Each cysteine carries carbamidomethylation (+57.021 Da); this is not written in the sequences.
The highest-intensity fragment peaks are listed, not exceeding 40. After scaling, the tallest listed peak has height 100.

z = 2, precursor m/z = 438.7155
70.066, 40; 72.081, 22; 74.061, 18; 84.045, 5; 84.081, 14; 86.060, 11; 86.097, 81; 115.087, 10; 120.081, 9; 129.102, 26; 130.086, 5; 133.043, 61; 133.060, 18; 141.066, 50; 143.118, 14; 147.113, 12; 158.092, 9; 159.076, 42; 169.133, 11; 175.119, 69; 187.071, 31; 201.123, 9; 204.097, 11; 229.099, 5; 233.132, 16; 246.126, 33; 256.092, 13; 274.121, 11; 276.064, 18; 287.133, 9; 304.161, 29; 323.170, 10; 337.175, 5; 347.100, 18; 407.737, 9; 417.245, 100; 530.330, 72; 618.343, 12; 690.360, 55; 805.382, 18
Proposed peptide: ADCILER (0.99)
Calculated mass: 875.4171 Da; Precursor mass error: -0.7 ppm; Observed mass: 875.416 Da
Fragment matches:
imm(E-H2O)	84.045
imm(L/I)	86.097
imm(C(cam))	133.043
y1-NH3	158.092
a2	159.076
y1	175.119
b2	187.071
internal CI-CO	246.126
internal CI	274.121
internal DC	276.064
y2-NH3	287.133
y2	304.161
b3	347.100
y3	417.245
y4	530.330
y5	690.360
y6	805.382

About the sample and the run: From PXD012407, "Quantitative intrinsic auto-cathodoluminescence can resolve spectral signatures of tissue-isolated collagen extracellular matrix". MS instrument: Q Exactive.